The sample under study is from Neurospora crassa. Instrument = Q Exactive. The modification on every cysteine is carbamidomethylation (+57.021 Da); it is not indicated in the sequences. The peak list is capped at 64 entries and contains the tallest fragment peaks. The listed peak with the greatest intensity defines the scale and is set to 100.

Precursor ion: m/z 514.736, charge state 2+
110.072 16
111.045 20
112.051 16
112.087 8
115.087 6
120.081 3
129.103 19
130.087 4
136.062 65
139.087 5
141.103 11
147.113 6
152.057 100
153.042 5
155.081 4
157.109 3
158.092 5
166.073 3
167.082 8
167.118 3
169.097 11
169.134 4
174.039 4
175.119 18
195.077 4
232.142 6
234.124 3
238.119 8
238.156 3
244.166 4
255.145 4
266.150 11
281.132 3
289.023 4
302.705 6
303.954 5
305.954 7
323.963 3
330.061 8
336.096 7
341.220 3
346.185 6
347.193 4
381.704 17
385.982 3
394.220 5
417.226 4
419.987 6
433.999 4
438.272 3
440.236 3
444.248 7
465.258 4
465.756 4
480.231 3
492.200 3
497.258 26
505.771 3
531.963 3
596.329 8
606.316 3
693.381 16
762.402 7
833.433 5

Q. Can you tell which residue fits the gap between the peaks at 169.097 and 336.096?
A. They sit 166.999 apart, and that matches serine (S) with phosphorylation (residue mass 166.998).

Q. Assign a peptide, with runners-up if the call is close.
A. PAS(ph)PVGGHRA
Conf.: almost certain, 99%
Also possible: none in contention

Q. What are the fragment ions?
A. immonium H = 110.07, immonium R-17 = 112.09, a(2) = 141.10, b(2) = 169.10, b(3)-98 = 238.12, b(3) = 336.10, y(7)^2 = 347.19, y(8)-98^2 = 381.70, y(9)-98^2 = 417.23, y(4) = 440.24, y(5)-17 = 480.23, y(5) = 497.26, y(6) = 596.33, y(7) = 693.38, y(8)-98 = 762.40, y(9)-98 = 833.43

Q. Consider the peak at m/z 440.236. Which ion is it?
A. m/z: 440.236 | Ion: y(4) | Description: the last 4 residues (GHRA), charge 1+

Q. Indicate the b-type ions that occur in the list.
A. b2 and b3.